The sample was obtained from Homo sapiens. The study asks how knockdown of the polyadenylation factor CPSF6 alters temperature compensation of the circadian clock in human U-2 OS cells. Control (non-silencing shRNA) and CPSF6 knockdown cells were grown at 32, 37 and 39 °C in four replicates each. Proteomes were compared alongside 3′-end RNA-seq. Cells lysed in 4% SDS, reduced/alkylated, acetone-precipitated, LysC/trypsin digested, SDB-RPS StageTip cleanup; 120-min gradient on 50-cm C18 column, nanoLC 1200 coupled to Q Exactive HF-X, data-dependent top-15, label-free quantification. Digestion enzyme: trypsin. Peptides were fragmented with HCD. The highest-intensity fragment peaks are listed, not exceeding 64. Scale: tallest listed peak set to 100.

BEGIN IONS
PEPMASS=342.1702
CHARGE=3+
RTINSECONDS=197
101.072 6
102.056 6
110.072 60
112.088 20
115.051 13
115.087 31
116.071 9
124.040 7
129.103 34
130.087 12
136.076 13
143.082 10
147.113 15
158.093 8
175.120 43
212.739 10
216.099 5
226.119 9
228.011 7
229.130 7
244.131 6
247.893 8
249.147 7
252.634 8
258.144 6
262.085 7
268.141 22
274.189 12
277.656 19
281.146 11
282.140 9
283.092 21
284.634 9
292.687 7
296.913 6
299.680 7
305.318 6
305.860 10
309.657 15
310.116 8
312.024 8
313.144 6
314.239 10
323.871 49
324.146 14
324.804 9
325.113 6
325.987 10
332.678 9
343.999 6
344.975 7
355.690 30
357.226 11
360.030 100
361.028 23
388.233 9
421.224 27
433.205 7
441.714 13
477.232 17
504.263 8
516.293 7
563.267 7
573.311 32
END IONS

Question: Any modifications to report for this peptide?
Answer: No, none.

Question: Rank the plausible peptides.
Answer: {"AAGDHGQAAAR": 0.99}

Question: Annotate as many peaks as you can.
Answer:
101.072  imm. Q
110.072  imm. H
112.088  imm. R-NH3
115.087  a2
143.082  b2
158.093  y1-NH3
175.120  y1
229.130  y2-NH3
310.116  internal GDH
355.690  y7++
388.233  y4
433.205  y9-NH3++
441.714  y9++
477.232  y10++
516.293  y5
573.311  y6

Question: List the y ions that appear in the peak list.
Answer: y1, y4, y5, y6, y7, y9 and y10.